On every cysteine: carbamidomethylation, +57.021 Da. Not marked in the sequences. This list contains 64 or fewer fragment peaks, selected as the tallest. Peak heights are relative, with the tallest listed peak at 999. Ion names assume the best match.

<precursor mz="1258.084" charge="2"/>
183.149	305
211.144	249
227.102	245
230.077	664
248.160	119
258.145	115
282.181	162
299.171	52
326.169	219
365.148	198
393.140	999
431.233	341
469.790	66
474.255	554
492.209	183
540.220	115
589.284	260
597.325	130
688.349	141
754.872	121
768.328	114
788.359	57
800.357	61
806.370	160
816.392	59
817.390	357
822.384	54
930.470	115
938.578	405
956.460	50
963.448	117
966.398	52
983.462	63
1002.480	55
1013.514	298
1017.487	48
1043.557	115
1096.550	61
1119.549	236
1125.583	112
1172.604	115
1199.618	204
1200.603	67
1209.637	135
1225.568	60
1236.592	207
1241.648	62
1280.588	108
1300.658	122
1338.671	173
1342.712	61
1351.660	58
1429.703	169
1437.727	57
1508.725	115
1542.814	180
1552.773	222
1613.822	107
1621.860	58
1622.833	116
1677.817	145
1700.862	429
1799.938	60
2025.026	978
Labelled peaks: y4 = 431.233, y12 = 1236.592, b3 = 299.171, b8 = 816.392, b9 = 963.448, b11 = 1119.549, b10-H2O = 1002.480
Best hit: AINPESGFFGVCPGTTFTSNPIAM (prob. 75%)
Observed mass: 2514.153 Da

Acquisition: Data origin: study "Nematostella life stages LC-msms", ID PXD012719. Sample organism: Nematostella vectensis. Protease for the digest: trypsin. Measured on Q Exactive. Charge deconvolution was applied to those fragments whose charge was readable.